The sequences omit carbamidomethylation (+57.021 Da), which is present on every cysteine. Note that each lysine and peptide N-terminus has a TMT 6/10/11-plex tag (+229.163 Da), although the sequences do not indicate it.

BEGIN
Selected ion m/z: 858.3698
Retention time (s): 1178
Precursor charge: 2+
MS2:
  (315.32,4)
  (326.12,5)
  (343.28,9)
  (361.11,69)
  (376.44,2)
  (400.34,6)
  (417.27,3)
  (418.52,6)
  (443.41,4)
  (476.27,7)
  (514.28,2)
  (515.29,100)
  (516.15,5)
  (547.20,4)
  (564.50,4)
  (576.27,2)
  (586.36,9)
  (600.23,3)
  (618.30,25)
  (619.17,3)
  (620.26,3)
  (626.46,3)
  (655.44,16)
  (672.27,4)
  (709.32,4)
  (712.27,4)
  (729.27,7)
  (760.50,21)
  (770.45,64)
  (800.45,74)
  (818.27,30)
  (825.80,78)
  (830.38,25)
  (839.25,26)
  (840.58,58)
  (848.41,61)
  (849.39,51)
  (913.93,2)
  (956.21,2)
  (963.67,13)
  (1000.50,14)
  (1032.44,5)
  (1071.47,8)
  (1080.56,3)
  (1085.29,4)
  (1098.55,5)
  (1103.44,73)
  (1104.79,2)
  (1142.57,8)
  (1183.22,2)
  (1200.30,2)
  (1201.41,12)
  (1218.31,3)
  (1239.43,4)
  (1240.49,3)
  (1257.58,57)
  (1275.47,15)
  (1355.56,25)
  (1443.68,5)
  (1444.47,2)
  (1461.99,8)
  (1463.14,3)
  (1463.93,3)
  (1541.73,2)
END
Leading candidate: LGDAS(+79.97)DTEAADGER (prob. 0.99)
Modifications: phosphorylation on S5; Mass error: +0.0 ppm; Backbone bonds with an ion: 10 of 13; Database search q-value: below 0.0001; Protein: Centrosomal protein of 170 kDa protein B (CEP170B, Q9Y4F5); Residues: 1131-1144; Taxon: Homo sapiens; Residues whose order the peaks leave open: S5-D6, T7-E8, G12-E13
Ion assignments: b3 at 515.29 | y11-H3PO4 at 1103.44 | y3 at 361.11 | b6-H3PO4 at 770.45 | y8 at 848.41 | b11-H3PO4 at 1257.58 | y6 at 618.30 | b11 at 1355.56 | y8-H2O at 830.38 | b5-H3PO4 at 655.44 | y13-H3PO4 at 1275.47 | b8-H3PO4 at 1000.50 | y11 at 1201.41 | b1 at 343.28 | b4 at 586.36 | b9-H3PO4 at 1071.47 | b10-H3PO4 at 1142.57 | y4 at 476.27 | y7-H2O at 729.27 | b2 at 400.34 | b8 at 1098.55 | y10-H3PO4 at 1032.44 | b3 M+1 at 516.15 | b13-H3PO4 at 1443.68 | y5 at 547.20 | a1 at 315.32 | b8-H2O at 1080.56 | y6 M+1 at 619.17 | y6-H2O at 600.23 | b13 at 1541.73

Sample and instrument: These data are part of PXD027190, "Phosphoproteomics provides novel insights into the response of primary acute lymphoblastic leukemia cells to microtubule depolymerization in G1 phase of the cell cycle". The sample originates from Homo sapiens. Sample conditions: strain: ALL-5 primary acute lymphoblastic leukemia cells; material: cells (G1 phase, elutriated); health: acute lymphoblastic leukemia; medium: Iscove's Modified Dulbecco's Medium with supplements; extract: phosphopeptide enriched (TiO2 and Fe-NTA). The proteins underwent trypsin digestion. The spectra were recorded on Orbitrap Fusion Lumos. Fragment masses are of low resolution, good to about 0.5 m/z.